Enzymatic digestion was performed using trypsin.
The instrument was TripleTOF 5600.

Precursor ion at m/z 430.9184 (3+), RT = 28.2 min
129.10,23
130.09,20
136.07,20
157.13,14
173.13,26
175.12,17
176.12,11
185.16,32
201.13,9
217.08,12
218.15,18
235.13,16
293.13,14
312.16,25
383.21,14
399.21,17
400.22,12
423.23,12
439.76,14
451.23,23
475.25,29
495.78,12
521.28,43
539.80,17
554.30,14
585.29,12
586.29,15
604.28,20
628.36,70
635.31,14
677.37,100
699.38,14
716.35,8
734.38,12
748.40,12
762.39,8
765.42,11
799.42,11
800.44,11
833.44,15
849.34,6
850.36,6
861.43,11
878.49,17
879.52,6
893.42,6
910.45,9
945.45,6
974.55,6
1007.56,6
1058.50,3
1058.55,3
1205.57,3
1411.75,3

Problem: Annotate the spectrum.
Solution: {"y2+ +AK": 218.15, "y6+": 628.36, "y7+ +H": 765.42, "y8+ +I": 878.49, "y8++": 439.76, "y9+ +E": 1007.56, "y10++ +A": 539.80, "y1-H2O+": 129.10, "y1-NH3+": 130.09, "y2-NH3+": 201.13, "y7-NH3+": 748.40, "a2+": 185.16, "internal PDV": 312.16}

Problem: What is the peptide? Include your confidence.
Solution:
#1 VIAEIHPDVVAK, 99%

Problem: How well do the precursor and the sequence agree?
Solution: Calculation gives m/z 430.9187, hence an error of -0.7 ppm.

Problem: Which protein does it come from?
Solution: Arsenite methyltransferase (as3mt, A0A8C1G5X3), residues 53 to 64; it is shared, with other genes numbering 3.

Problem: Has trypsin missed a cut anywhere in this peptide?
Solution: No.

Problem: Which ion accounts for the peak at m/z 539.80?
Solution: The peak at m/z 539.80 comes from y10++, that is, the last 10 residues (AEIHPDVVAK), charge 2+.